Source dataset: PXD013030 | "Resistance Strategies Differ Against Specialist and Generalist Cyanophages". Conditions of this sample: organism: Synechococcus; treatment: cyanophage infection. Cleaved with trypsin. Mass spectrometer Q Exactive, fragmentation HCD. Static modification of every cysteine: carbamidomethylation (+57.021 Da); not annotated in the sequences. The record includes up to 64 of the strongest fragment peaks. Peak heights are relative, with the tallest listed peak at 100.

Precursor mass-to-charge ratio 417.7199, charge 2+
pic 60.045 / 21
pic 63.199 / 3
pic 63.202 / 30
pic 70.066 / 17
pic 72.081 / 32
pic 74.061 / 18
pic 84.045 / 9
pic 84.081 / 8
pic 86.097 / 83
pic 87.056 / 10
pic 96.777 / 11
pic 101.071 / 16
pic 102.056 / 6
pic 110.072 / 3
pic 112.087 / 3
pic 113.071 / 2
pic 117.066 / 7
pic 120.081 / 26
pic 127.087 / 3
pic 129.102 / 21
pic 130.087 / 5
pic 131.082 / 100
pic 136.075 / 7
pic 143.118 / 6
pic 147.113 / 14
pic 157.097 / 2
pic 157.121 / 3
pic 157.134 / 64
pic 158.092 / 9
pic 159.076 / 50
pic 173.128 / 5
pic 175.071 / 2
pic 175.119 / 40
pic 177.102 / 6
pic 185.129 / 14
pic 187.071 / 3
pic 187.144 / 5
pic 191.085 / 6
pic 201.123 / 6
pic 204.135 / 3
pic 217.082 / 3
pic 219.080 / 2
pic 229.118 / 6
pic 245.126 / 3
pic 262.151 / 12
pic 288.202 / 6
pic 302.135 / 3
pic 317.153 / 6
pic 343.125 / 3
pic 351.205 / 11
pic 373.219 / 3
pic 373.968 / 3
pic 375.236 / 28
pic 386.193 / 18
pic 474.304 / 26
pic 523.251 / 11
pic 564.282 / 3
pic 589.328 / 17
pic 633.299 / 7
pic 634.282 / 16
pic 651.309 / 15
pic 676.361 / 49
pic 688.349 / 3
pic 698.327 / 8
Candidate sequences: {"SASDVLSR": 0.99}
Calculated mass: 833.4243 Da | Bond coverage: 6 of 7 | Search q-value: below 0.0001 | Stretches of unproven order: S1-A2
Fragment matches:
175.119 y1 +R
262.151 y2 +S
375.236 y3 +L
474.304 y4 +V
589.328 y5 +D
676.361 y6 +S
159.076 b2 +SA
158.092 y1-NH3
245.126 y2-NH3
343.125 b4-H2O
60.045 a1
131.082 a2
173.128 internal LS-CO
201.123 internal LS
302.135 internal SDV
72.081 V immonium
86.097 L/I immonium
112.087 R-NH3 immonium